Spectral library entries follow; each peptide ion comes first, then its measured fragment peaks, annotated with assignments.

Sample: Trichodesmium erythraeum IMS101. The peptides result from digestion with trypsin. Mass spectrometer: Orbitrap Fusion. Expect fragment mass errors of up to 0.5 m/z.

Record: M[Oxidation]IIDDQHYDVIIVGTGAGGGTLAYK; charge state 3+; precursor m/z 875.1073
233.1 51 a2
261.1 34 b2
310.1 33 y2
381.1 31 y3
542.2 31
567.1 27 y13-H2O²⁺
567.7 23
574.2 60 b9²⁺
574.6 58
610.2 59
623.6 59 b10²⁺
624.2 49
624.7 23
709.3 33 y7
725.3 32
766.3 56 y8
767.3 35 y8 13C
837.4 39 y9
865.8 35 b15²⁺
891.6 25
894.5 43 y10
895.4 27 y10 13C
986.3 36 b19²⁺
995.4 31 y11
996.4 23 y11 13C
1034.4 25 y12-H2O
1052.5 68 y12
1053.5 45 y12 13C
1083.3 23
1099.4 28
1100.4 35
1147.3 35 b9
1148.3 30 b9 13C
1151.5 39 y13
1152.5 26 y13 13C
1246.4 100 b10
1247.4 77 b10 13C
1248.4 39
1359.5 52 b11
1360.4 55 b11 13C
Match confidence: secure, 99%

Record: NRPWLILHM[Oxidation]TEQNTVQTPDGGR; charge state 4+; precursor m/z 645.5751
251.1 15 y5²⁺
289.2 69 y3
404.1 15 y4
501.2 59 y5
502.2 18 y5 13C
557.1 16
578.2 16
602.2 46 y6
603.2 15 y6 13C
667.3 33 b5
695.3 26 b11-H2O²⁺
704.3 31 b11²⁺
704.8 30
705.3 15
712.3 38
713.3 52 y7-NH3
714.2 21 y7-NH3 13C
730.3 100 y7
731.3 37 y7 13C
736.3 16
768.3 35 b12²⁺
768.8 33
769.3 18
780.4 36 b6
781.4 17 b6 13C
793.4 16
793.8 16
825.3 33 b13²⁺
825.8 26
826.3 22
829.4 20 y8
834.8 18 y15-H2O²⁺
835.3 18
866.8 31 b14-H2O²⁺
867.3 33
867.8 25
893.4 40 b7
894.4 24 b7 13C
1030.5 23 b8
1031.5 15 b8 13C
Match confidence: secure, 99%